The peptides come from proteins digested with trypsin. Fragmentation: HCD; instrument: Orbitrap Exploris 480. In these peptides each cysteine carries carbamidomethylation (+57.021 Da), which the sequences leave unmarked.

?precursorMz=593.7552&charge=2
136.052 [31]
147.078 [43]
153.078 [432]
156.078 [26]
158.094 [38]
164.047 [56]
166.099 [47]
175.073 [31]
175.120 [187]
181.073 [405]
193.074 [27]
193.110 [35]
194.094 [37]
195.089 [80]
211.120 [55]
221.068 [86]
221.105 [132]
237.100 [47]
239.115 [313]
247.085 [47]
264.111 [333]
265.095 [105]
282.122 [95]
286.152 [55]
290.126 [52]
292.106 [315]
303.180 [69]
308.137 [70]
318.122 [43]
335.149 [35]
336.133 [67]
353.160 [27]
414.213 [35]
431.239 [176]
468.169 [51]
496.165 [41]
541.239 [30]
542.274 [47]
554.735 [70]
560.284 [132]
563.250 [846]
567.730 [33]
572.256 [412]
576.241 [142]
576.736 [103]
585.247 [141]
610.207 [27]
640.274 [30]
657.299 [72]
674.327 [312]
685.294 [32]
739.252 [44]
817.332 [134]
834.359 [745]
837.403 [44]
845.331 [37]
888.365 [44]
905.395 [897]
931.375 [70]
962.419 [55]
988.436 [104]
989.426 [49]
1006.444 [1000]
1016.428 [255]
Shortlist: {"(carb)-HTACNEQQR": "90%"}
Modified residues: carbamylation on the N-terminus
Molecular formula: C44H71N19O18S
Theoretical neutral mass: 1185.4945 Da
Mass error: +1.1 ppm
Share of listed intensity explained: 59%
Bonds covered: 8 of 8
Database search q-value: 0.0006
Stretches of unproven order: none
Fragment assignments: a(1) at 153.08, y(1)-NH3 at 158.09, y(1) at 175.12, b(1) at 181.07, b(2)-H2O at 264.11, b(2) at 282.12, y(2)-NH3 at 286.15, y(2) at 303.18, b(3)-H2O at 335.15, b(3) at 353.16, y(3)-NH3 at 414.21, y(3) at 431.24, y(4)-H2O at 542.27, y(4) at 560.28, prec-NH3²⁺ at 585.25, b(5)-NH3 at 610.21, y(5)-NH3 at 657.30, y(5) at 674.33, b(6)-NH3 at 739.25, y(6)-NH3 at 817.33, y(6) at 834.36, y(7)-NH3 at 888.37, y(7) at 905.40, y(8)-H2O at 988.44, y(8)-NH3 at 989.43, y(8) at 1006.44